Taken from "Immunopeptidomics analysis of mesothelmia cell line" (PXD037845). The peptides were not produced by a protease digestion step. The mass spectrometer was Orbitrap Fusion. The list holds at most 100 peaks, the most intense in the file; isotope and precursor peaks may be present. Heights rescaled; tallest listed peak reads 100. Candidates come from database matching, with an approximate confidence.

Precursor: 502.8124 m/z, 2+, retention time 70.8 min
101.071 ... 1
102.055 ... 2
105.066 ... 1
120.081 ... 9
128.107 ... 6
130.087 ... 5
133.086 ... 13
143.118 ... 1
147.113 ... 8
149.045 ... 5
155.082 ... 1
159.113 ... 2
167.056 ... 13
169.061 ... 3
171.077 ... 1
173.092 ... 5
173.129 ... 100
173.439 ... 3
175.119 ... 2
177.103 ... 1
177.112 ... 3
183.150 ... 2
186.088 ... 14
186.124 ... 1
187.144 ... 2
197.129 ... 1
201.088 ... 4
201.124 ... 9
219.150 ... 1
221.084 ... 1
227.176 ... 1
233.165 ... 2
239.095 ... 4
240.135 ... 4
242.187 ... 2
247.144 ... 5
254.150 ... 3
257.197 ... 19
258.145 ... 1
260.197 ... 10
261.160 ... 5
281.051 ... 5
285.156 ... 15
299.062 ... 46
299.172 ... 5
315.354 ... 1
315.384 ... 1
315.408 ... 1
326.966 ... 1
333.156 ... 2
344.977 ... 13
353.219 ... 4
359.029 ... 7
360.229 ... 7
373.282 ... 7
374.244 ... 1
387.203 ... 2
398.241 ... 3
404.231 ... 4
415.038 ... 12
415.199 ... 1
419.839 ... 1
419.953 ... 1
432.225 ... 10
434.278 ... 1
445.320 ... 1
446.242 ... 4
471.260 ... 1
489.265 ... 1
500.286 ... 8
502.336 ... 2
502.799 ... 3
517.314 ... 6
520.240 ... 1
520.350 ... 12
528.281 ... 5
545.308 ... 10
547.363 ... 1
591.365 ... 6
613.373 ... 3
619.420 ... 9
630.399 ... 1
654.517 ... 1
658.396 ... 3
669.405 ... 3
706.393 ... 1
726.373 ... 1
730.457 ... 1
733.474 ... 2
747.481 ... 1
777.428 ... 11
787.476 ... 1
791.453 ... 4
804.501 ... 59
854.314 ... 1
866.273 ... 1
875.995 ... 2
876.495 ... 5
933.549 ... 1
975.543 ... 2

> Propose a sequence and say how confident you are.
SIGQVFLLK [99%]

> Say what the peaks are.
147.113,y1
260.197,y2
373.282,y3
520.350,y4
619.420,y5
747.481,y6
374.244,y6^2
804.501,y7
201.124,b2
258.145,b3
130.087,y1-17
242.187,y2-18
502.336,y4-18
730.457,y6-17
787.476,y7-17
240.135,b3-18
173.129,a2
285.156,int. GQV
299.172,int. IGQ
360.229,int. VFL
398.241,int. IGQV
432.225,int. GQVF
101.071,immonium Q
120.081,immonium F